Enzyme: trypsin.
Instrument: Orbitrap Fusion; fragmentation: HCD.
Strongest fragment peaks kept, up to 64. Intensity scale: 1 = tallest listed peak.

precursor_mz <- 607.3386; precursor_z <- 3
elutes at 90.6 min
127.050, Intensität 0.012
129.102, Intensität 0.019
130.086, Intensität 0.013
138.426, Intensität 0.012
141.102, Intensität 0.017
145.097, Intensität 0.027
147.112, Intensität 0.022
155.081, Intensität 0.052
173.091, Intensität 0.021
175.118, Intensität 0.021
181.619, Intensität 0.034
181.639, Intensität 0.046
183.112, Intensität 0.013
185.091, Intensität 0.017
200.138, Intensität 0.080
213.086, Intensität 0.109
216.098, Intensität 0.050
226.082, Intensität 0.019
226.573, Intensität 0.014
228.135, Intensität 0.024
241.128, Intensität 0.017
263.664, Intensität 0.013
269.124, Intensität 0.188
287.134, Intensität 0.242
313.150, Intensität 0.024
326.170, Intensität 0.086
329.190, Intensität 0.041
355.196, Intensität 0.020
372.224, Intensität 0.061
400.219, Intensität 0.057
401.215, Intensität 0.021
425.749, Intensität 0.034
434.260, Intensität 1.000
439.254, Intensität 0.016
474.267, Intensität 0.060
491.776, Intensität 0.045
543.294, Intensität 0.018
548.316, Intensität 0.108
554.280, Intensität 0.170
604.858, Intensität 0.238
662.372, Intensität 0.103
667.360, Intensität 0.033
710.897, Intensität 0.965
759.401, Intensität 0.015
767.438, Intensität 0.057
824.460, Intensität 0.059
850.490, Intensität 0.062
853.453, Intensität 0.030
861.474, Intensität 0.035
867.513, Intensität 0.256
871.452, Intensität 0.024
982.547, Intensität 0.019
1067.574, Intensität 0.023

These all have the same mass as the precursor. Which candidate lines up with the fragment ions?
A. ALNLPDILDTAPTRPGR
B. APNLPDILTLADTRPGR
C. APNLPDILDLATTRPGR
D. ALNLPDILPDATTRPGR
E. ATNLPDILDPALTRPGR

E

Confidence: near certain, 99%
Assigned peaks:
  434.260 y8++
  710.897 y13++
  867.513 y8
  287.134 b3
  604.858 y11++
  269.124 b3-H2O
  554.280 internal-PDILD
  213.086 internal-PD
  548.316 y10++
  662.372 y12++
  326.170 internal-LPD
  200.138 internal-NL-CO
  850.490 y8-NH3
  372.224 a4
  824.460 y15++
  400.219 b4
  767.438 y14++
  155.081 b2-H2O
  216.098 internal-TN
  491.776 y9++
  329.190 y3
  425.749 y8-NH3++
  145.097 a2
  228.135 internal-NL
  173.091 b2
  175.118 y1
  982.547 y9
  185.091 internal-PD-CO
  439.254 internal-LPDI